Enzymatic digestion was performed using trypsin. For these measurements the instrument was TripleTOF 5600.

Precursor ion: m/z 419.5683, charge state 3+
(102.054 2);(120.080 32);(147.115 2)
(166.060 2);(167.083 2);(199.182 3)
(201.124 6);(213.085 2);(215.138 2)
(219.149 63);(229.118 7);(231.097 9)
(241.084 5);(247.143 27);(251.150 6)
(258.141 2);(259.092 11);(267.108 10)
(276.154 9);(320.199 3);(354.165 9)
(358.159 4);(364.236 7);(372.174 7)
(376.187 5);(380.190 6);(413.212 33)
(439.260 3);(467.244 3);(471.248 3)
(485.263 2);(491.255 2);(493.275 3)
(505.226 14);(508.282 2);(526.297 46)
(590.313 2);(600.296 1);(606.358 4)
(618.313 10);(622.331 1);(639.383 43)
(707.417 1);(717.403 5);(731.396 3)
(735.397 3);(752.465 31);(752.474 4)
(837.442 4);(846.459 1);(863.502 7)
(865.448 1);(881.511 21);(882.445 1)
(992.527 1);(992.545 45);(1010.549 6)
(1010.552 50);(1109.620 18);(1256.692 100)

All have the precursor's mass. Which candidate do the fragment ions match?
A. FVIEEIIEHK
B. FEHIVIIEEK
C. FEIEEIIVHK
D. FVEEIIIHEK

FVEEIIIHEK, candidate D.

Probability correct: 0.99
Fragment assignments:
- 102.054: immonium E
- 120.080: immonium F
- 147.115: y(1)
- 201.124: internal VE-CO
- 219.149: a(2)
- 229.118: internal VE
- 231.097: internal EE-CO
- 247.143: b(2)
- 251.150: internal IH
- 258.141: y(2)-H2O
- 259.092: internal EE
- 267.108: internal HE
- 276.154: y(2)
- 320.199: y(5)++
- 354.165: internal EEI-H2O
- 358.159: internal VEE
- 364.236: internal IIH
- 372.174: internal EEI
- 376.187: b(3)
- 380.190: internal IHE
- 413.212: y(3)
- 471.248: internal VEEI
- 485.263: internal EEII
- 493.275: internal IIHE
- 505.226: b(4)
- 508.282: y(4)-H2O
- 526.297: y(4)
- 600.296: b(5)-H2O
- 618.313: b(5)
- 639.383: y(5)
- 731.396: b(6)
- 752.465: y(6)
- 863.502: y(7)-H2O
- 881.511: y(7)
- 992.545: y(8)-H2O
- 1010.552: y(8)
- 1109.620: y(9)
- 1256.692: precursor